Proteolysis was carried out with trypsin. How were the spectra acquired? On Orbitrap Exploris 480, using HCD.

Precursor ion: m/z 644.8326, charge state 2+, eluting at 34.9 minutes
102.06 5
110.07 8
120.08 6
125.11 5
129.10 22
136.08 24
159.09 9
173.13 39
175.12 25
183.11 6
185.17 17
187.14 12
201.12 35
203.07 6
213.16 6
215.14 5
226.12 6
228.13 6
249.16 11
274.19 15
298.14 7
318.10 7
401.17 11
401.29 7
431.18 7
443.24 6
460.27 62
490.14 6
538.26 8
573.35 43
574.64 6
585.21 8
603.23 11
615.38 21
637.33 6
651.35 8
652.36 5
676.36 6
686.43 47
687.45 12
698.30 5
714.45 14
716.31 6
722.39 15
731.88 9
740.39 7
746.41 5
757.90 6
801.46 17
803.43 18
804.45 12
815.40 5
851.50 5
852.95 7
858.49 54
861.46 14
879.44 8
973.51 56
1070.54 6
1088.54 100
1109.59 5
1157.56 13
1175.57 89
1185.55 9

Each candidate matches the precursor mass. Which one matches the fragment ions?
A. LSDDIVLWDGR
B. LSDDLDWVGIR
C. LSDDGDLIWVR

Pick C, LSDDGDLIWVR. Tally of matched b and y ions: 7 for A, 7 for B and 14 for C.

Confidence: 0.99
Marked peaks: imm(W) (159.09) | a(2) (173.13) | y(1) (175.12) | b(2)-H2O (183.11) | b(2) (201.12) | internal SD (203.07) | y(2) (274.19) | b(3)-H2O (298.14) | internal SDD (318.10) | internal DGDL (401.17) | b(4) (431.18) | y(3)-NH3 (443.24) | y(3) (460.27) | y(4) (573.35) | b(6)-H2O (585.21) | b(6) (603.23) | y(5) (686.43) | b(7)-H2O (698.30) | b(7) (716.31) | y(6) (801.46) | y(7) (858.49) | y(8) (973.51) | y(9) (1088.54) | y(10)-H2O (1157.56) | y(10) (1175.57)